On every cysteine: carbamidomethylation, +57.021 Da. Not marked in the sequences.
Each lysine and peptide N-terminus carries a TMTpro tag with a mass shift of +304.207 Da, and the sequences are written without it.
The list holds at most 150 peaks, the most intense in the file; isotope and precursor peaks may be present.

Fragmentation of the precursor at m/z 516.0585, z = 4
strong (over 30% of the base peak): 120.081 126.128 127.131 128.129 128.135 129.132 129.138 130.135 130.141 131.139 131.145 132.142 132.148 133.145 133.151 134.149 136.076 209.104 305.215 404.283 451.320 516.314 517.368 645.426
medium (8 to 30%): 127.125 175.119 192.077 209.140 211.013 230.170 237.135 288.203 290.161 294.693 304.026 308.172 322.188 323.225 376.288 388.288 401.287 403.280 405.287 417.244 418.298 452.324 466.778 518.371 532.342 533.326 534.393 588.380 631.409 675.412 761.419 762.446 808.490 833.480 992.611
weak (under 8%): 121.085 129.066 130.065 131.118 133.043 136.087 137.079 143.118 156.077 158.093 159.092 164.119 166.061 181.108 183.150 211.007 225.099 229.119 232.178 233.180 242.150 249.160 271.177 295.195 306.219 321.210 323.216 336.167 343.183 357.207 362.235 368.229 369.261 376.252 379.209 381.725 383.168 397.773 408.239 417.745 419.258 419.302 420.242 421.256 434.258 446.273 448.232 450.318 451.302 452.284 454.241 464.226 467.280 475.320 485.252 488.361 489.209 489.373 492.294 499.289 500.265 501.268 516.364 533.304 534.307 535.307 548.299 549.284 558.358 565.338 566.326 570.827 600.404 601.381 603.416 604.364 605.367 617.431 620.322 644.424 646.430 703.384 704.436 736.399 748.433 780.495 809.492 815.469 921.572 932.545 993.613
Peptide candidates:
#1 VIQYLAHVASSHK (prob. 98%)
Formula: C82[13C]14H155N21[15N]4O24
Calculated mass: 2060.2028 Da
Neutral mass: 2060.205 Da
Labelled peaks: tag reporter 126.128, tag reporter 127.125, tag reporter 127.131, tag reporter 128.129, tag reporter 128.135, tag reporter 129.132, tag reporter 129.138, tag reporter 130.135, tag reporter 130.141, tag reporter 131.139, tag reporter 131.145, tag reporter 132.142, tag reporter 132.148, tag reporter 133.145, tag reporter 133.151, tag reporter 134.149, imm(Y) 136.076, imm(Y) isotope 137.079, internal AH-CO 181.108, internal AH 209.104, internal HV-CO 209.140, internal SH 225.099, internal HV 237.135, internal IQ 242.150, y2(2+) 294.693, y2(2+) isotope 295.195, tag ion 305.215, tag ion isotope 306.219, internal AHV 308.172, internal LAH 322.188, y7(3+) 357.207, a1 376.288, internal AHVA 379.209, y4(2+) 381.725, internal ASSH 383.168, b1 404.283, b1 isotope 405.287, y5-H2O(2+) 408.239, y5(2+) 417.244, y5(2+) isotope 417.745, internal LAHV 421.256, y1 451.320, y1 isotope 452.324, y6(2+) 466.778, y6(2+) isotope 467.280, internal YLAH 485.252, a2 489.373, y7(2+) 535.307, b7(2+) 565.338, y8(2+) 570.827, y2 588.380, a3 617.431, b3 645.426, b3 isotope 646.430, y3 675.412, y4 762.446, a4 780.495, b4 808.490, b4 isotope 809.492, y5-H2O 815.469, y5 833.480, b5 921.572, y6 932.545, b6 992.611, b6 isotope 993.613

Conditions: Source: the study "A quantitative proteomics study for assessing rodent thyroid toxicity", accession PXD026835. Source organism: Rattus norvegicus. Experimental condition: strain: Wistar (RjHan:WI), male; material: liver; fraction: 1. Proteolysis: trypsin. Peptides were fragmented with HCD and the spectra were recorded on Q Exactive HF.